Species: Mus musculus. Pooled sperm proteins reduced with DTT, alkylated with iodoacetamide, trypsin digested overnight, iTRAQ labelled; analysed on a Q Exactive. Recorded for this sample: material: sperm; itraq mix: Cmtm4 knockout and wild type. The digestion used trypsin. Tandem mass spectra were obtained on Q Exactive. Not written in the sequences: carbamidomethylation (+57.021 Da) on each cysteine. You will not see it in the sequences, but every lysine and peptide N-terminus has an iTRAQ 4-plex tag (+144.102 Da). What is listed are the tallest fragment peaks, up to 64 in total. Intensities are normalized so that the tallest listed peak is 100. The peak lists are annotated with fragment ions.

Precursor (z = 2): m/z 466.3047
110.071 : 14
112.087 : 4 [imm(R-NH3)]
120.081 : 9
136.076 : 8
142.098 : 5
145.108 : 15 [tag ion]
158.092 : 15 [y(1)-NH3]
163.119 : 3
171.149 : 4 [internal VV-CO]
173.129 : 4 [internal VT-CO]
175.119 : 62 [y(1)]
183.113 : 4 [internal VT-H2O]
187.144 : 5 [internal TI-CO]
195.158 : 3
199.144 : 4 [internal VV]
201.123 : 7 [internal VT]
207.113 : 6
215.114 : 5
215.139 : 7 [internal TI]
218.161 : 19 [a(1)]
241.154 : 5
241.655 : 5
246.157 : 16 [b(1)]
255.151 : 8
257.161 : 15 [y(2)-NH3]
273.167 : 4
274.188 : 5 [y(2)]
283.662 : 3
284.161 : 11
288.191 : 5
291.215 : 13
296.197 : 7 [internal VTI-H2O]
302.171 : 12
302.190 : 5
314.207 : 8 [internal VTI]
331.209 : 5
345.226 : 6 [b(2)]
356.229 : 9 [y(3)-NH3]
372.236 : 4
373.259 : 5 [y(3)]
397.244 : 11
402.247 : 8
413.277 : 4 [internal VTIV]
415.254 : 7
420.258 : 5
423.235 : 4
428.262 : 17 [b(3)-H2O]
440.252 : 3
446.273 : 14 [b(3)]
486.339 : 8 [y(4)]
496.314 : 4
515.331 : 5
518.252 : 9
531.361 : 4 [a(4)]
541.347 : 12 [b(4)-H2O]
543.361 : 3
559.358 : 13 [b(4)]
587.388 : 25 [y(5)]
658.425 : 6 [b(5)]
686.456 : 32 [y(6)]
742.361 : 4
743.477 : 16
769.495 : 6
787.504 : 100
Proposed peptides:
1) TVTIVVR: 0.99
PTMs: only the fixed ones
Formula: C39[13C]3H78N11[15N]O11
Theoretical neutral mass: 930.5984 Da
Bond coverage: 6 of 6
Precursor neutral mass: 930.595 Da
Residues whose order the peaks leave open: none